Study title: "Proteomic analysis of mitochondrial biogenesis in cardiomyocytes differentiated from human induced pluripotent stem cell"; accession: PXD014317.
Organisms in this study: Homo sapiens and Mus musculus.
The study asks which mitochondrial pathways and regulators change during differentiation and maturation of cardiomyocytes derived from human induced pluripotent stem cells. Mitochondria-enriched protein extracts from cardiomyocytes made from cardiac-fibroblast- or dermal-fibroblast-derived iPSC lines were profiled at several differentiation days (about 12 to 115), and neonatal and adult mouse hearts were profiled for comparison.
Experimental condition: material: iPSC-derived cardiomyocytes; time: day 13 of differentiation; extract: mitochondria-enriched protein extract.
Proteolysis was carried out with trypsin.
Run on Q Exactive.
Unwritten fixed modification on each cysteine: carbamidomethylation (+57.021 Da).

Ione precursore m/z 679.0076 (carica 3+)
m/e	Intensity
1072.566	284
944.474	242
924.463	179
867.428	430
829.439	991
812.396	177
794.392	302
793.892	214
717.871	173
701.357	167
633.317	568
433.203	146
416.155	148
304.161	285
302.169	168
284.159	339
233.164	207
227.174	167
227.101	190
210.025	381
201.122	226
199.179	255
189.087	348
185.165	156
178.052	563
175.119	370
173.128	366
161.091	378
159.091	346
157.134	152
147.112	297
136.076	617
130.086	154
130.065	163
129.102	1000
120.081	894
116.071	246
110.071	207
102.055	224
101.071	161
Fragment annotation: 175.119 (y1 +R) | 304.161 (y2 +E) | 433.203 (y3 +E) | 633.317 (y5 +SI) | 829.439 (y7 +PV) | 944.474 (y8 +D) | 1072.566 (y9 +K) | 793.892 (y13++) | 867.428 (y14++ +F) | 189.087 (b2 +TS) | 302.169 (b3 +I) | 284.159 (b3-H2O) | 161.091 (a2) | 173.128 (int(SI-CO)) | 201.122 (int(SI)) | 416.155 (int(WND)) | 102.055 (E immonium) | 120.081 (F immonium) | 159.091 (W immonium) | 794.392 (y13++ isotope)
ID: TSIFWNDVKDPVSIEER
Confidence: 99%
Chemical formula: C91H139N23O30 | Calculated mass: 2034.0058 Da | Cleavages seen: 10 of 16 | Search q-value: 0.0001 | Measured neutral mass: 2034.001 Da | Order taken from the database: T1-S2, W5-V8, P11-V12, S13-I14